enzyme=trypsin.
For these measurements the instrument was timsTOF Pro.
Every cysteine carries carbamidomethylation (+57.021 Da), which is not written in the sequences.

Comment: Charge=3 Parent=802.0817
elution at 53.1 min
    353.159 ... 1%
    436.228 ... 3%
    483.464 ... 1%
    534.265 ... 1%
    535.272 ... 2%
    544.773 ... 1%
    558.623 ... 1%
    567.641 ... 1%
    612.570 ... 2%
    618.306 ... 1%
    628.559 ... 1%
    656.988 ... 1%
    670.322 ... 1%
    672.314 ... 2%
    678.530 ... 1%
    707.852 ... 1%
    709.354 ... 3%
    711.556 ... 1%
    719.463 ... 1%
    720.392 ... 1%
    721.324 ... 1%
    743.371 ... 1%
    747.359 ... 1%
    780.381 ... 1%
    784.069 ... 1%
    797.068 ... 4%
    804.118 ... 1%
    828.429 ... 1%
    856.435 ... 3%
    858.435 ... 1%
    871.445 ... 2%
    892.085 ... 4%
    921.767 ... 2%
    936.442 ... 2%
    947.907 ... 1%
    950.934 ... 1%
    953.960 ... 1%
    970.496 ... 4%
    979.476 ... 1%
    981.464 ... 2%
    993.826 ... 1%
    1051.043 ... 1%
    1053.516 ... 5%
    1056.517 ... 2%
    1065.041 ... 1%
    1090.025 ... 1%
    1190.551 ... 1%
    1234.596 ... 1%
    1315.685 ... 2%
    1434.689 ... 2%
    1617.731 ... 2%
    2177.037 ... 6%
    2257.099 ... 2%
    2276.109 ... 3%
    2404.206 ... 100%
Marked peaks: 535.27: y5 | 856.44: y8 | 970.50: y9 | 1234.60: y11 | 1053.52: y19 2+ | 2177.04: y20 | 2276.11: y21 | 871.45: b8 | 436.23: b8 2+ | 1065.04: b20 2+ | 1315.69: b12-H2O | 709.35: b13-NH3 2+ | 1056.52: b20-NH3 2+ | 2404.21: precursor
Putative IDs:
* KVASLNEEVVTYTNHAITASEK: 0.90
Modifications: none | Calculated mass: 2403.2282 Da | Explained intensity: 70% | Neutral mass: 2403.223 Da | Residues the ladder does not order: S4-E8, V9-T11, Y12-T13, H15-I17, T18-S20, E21-K22